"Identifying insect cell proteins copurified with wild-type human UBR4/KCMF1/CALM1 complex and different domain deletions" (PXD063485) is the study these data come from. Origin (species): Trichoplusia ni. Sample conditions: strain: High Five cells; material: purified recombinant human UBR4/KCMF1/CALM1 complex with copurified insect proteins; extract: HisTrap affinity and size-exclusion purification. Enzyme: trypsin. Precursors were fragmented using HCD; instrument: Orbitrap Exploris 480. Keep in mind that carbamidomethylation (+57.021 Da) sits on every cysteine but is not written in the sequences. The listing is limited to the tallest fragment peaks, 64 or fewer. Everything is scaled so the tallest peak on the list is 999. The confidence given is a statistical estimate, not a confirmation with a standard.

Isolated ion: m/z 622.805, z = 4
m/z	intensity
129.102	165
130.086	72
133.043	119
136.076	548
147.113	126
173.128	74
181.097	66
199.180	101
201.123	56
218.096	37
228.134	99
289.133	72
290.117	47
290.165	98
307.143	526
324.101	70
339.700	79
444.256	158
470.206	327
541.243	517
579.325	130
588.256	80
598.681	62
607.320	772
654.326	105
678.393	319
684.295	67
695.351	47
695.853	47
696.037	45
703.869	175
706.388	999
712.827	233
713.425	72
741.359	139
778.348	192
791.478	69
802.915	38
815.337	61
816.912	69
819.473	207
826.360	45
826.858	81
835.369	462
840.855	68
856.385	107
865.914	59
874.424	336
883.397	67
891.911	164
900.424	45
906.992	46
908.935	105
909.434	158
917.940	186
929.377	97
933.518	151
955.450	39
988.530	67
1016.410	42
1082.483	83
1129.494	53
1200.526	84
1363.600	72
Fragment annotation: 129.10 y1-18; 130.09 y1-17; 133.04 imm. C(cam); 136.08 imm. Y; 147.11 y1; 173.13 SL-28 internal; 201.12 SL internal; 228.13 LN internal; 289.13 y2-18; 290.12 y2-17; 307.14 y2; 324.10 YC internal; 444.26 b4; 470.21 y3; 541.24 y4; 579.33 a5; 607.32 b5; 654.33 y5; 678.39 a6; 695.35 b12-17^2; 695.85 b12-17^2+i; 703.87 b12^2; 706.39 b6; 712.83 y12^2; 741.36 y6; 778.35 y13^2; 791.48 a7; 816.91 b14^2; 819.47 b7; 826.36 y14-18^2; 826.86 y14-17^2; 835.37 y14^2; 856.39 y7; 865.91 b15-17^2; 874.42 b15^2; 883.40 y15-17^2; 891.91 y15^2; 908.94 b16-18^2; 909.43 b16-17^2; 917.94 b16^2; 933.52 b8; 1082.48 y9
Sequences that fit: {"SRSLYVLNMARDPEDSLAYCK": "99%"}
Monoisotopic mass: 2487.1886 Da
Share of listed intensity explained: 86%
Cleavages seen: 14 of 20
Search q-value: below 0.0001
Neutral mass: 2487.191 Da
Residues whose order the peaks leave open: S1-L4, A10-D12, P13-E14